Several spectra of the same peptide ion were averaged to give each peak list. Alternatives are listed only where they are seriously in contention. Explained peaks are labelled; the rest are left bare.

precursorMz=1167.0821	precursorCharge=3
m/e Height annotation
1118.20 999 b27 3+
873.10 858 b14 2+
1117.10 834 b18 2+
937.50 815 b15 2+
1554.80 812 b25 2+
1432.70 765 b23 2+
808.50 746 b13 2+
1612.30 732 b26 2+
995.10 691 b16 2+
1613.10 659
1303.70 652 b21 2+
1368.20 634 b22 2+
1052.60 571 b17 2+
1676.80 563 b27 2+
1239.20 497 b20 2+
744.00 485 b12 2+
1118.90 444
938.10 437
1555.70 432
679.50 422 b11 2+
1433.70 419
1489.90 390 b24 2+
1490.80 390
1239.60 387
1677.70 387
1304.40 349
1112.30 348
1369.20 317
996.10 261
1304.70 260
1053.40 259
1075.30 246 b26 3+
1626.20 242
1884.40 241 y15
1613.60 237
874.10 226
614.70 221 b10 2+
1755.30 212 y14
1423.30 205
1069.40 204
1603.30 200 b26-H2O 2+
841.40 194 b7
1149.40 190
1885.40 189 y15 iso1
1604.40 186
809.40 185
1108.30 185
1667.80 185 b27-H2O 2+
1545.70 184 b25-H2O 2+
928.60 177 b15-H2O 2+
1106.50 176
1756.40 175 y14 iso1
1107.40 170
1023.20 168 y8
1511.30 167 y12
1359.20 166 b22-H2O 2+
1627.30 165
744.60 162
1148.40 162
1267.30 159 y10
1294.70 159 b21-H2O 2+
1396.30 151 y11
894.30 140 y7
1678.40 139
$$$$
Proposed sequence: KKNEPEDEEEEEEEEDDEDEEEEDEDEE, 99%
Modifications: none
Chemical formula: C135H195N31O78
Explained intensity: 64%
Cleavages seen: 18 of 27
Organism: Rattus norvegicus

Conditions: Origin (species): Rattus norvegicus. Tandem mass spectra were obtained by CID. Fragments were measured at unit resolution, so match them within 0.5 m/z.